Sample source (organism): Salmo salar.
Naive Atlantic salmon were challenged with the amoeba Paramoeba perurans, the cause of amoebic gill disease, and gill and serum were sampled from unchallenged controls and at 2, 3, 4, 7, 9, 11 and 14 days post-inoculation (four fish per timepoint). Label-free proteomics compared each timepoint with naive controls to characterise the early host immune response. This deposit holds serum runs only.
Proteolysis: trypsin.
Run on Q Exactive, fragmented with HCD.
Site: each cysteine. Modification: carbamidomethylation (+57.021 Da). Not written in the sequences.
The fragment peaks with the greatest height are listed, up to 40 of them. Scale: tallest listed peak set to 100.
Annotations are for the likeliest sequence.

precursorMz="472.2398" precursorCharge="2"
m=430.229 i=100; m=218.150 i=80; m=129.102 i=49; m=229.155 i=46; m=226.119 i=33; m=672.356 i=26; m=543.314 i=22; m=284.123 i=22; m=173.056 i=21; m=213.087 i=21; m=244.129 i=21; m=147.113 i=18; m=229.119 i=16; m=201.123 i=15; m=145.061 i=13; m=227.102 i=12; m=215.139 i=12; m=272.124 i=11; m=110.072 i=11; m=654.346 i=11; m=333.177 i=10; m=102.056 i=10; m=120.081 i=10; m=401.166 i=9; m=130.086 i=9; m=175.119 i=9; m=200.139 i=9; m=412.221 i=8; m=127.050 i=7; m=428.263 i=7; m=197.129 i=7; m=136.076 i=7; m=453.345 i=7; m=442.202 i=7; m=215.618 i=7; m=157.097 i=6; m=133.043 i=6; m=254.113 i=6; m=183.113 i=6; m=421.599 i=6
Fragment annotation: y1 = 147.11, y2 = 218.15, y3 = 333.18, y4 = 430.23, y4^2 = 215.62, y5 = 543.31, y6 = 672.36, b2 = 173.06, b3 = 272.12, b4 = 401.17, y1-H2O = 129.10, y1-NH3 = 130.09, y2-H2O = 200.14, y2-NH3 = 201.12, y4-H2O = 412.22, y6-H2O = 654.35, b3-H2O = 254.11, a2 = 145.06, a3 = 244.13, internal GV = 157.10, internal PD = 213.09, internal VE = 229.12, internal PDA = 284.12, Imm-E = 102.06
Rank 1: N[Deamidated]GVEIPDAK (prob. 0.98)
Modifications: deamidation on N1
Chemical formula: C40H66N10O16
Calculated monoisotopic mass: 942.4658 Da
Precursor error: -0.8 ppm
Matched intensity: 73%
Backbone bonds with an ion: 7 of 8
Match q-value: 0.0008
Neutral mass: 942.465 Da